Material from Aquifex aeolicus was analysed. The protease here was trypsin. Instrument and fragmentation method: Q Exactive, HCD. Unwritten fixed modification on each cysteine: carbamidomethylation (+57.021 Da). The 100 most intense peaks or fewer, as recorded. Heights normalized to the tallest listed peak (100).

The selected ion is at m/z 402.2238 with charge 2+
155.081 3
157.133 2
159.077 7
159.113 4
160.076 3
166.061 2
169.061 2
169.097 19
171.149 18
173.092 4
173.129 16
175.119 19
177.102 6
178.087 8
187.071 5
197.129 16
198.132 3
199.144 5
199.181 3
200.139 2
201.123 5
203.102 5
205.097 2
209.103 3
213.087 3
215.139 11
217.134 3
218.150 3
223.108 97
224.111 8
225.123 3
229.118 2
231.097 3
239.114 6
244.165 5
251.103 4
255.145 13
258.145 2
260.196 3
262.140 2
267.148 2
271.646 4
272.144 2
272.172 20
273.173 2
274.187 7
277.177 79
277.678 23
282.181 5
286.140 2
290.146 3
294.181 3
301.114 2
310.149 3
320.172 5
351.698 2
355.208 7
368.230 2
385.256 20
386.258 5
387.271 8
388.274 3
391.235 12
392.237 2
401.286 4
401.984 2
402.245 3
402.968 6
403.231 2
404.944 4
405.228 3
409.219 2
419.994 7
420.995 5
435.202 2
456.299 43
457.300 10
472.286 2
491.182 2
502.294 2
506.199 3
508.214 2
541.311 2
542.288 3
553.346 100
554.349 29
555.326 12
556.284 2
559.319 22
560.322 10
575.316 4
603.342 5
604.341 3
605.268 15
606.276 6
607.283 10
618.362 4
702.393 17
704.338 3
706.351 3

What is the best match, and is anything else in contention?
  SYPAIPR [0.99]

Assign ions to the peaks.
{"169.097": "int(PA)", "175.119": "y1", "223.108": "a2", "224.111": "a2 M+1", "251.103": "b2", "255.145": "y2-17", "272.172": "y2", "273.173": "y2 M+1", "277.177": "y5^2", "277.678": "y5^2 M+1", "282.181": "int(PAI)", "368.230": "y3-17", "385.256": "y3", "386.258": "y3 M+1", "553.346": "y5", "554.349": "y5 M+1"}

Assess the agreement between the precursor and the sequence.
With a calculated m/z of 402.2241, the error comes to -0.9 ppm.

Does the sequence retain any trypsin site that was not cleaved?
Zero missed sites.